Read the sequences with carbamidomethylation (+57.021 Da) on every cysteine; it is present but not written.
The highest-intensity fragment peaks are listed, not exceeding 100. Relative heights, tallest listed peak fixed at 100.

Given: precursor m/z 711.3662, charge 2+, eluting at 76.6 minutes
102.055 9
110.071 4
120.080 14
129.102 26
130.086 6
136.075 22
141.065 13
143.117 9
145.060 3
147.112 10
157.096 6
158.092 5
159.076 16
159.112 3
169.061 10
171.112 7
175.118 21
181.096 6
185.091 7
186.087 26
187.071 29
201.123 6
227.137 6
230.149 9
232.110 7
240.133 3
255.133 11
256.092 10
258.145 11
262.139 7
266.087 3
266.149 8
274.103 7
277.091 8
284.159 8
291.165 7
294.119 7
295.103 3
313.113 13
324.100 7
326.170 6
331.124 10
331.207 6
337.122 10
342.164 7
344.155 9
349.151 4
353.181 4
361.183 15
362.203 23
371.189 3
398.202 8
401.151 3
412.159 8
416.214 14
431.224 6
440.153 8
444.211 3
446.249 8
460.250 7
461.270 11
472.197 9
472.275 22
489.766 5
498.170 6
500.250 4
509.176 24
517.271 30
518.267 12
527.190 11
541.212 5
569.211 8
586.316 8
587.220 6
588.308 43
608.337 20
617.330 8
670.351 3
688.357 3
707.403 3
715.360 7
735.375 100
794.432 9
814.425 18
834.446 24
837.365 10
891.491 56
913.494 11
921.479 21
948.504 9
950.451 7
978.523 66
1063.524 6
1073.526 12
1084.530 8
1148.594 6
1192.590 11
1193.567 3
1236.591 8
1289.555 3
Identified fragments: y1 +K = 147.112, y3 +GS = 291.165, y4 +A = 362.203, y5 +V = 461.270, y6 +F = 608.337, y7 +V = 707.403, y8 +S = 794.432, y9 +P = 891.491, y9^2 = 446.249, y10 +S = 978.523, y10^2 = 489.766, b3 +GDT = 274.103, b4 +G = 331.124, b5 +I = 444.211, y1-H2O = 129.102, y1-NH3 = 130.086, b3-H2O = 256.092, b4-H2O = 313.113, a2 = 145.060, a5 = 416.214, int(GIS-H2O) = 240.133, int(GIS) = 258.145, int(PSV-H2O) = 266.149, int(PSV) = 284.159, int(SPSV) = 371.189, int(PSVF) = 431.224, imm F = 120.080
Proposed peptide: GDTGISPSVFVAGSK
Est. probability: 98%
PTMs: none
Chemical formula: C62H100N16O22
Calculated mass: 1420.7198 Da
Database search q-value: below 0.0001
Protein match: MTCH (MEDL_12121, A0A8S3QQS7)
Apparently also in the isolation window: GQYCVVENPLDK, charge 2, m/z 711.34; its peaks: b2 = 186.087, y2 = 262.139, b3 = 349.151, y4 = 472.275, b4 = 509.176, y5 = 586.316, y6 = 715.360, y7 = 814.425, y8 = 913.494, y9 = 1073.526, y10 = 1236.591

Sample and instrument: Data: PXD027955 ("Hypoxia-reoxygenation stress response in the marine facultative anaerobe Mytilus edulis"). The material is from Mytilus edulis. The sample: material: digestive gland mitochondria; extract: phosphoprotein enrichment; treatment: normoxic control. Protease: trypsin. The measurements were made on Q Exactive.